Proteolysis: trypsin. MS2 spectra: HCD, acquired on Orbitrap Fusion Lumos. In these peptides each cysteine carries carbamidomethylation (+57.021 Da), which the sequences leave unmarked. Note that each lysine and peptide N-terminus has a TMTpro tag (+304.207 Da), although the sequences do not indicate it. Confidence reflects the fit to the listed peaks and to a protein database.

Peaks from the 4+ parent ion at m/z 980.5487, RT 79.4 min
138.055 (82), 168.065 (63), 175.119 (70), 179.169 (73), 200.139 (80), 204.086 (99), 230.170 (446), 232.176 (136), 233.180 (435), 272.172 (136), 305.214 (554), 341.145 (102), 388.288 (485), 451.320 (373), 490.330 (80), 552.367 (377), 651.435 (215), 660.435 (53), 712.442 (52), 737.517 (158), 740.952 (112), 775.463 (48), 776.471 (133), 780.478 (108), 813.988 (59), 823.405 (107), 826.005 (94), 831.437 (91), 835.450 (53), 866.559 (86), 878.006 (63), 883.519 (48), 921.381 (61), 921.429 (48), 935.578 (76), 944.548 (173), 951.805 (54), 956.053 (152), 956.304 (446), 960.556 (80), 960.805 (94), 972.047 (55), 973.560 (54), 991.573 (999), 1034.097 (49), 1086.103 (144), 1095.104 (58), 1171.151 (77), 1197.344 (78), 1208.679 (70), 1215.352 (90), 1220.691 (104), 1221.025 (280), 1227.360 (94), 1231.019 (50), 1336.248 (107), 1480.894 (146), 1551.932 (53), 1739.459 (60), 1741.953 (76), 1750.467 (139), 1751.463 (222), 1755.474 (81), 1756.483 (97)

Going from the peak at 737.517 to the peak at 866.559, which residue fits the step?
The two peaks differ by 129.042; this matches glutamate (E), residue mass 129.043.

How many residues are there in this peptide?
21 residues.

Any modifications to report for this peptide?
Yes, namely phosphorylation on S3.

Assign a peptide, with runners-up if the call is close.
KES[Phospho]KEEETSIDVAGKPNEVTK
Confidence: near certain

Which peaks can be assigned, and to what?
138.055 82 none
168.065 63 none
175.119 70 none
179.169 73 none
200.139 80 none
204.086 99 none
230.170 446 none
232.176 136 none
233.180 435 none
272.172 136 none
305.214 554 cleaved tag
341.145 102 internal-PNE
388.288 485 none
451.320 373 y1
490.330 80 none
552.367 377 y2
651.435 215 y3
660.435 53 internal-VAGK
712.442 52 y7(2+)
737.517 158 b1
740.952 112 y8(2+)
775.463 48 none
776.471 133 y9(2+)
780.478 108 y4
813.988 59 none
823.405 107 none
826.005 94 y10(2+)
831.437 91 none
835.450 53 none
866.559 86 b2
878.006 63 b7-H3PO4(2+)
883.519 48 y11(2+)
921.381 61 none
921.429 48 none
935.578 76 b3-H3PO4
944.548 173 none
951.805 54 none
956.053 152 prec-H3PO4(4+)
956.304 446 prec-H3PO4(4+) isotope
960.556 80 none
960.805 94 none
972.047 55 b9-H3PO4(2+)
973.560 54 y6-H2O
991.573 999 y6
1034.097 49 y14(2+)
1086.103 144 b11-H3PO4(2+)
1095.104 58 none
1171.151 77 b13-H3PO4(2+)
1197.344 78 none
1208.679 70 none
1215.352 90 none
1220.691 104 none
1221.025 280 none
1227.360 94 none
1231.019 50 none
1336.248 107 none
1480.894 146 y8
1551.932 53 y9
1739.459 60 none
1741.953 76 none
1750.467 139 none
1751.463 222 none
1755.474 81 none
1756.483 97 none

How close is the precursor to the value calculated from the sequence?
The m/z should be 980.5490 in theory, so the error is -0.3 ppm.

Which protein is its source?
Monocarboxylate transporter 1 (SLC16A1, P53985), residues 459 to 479.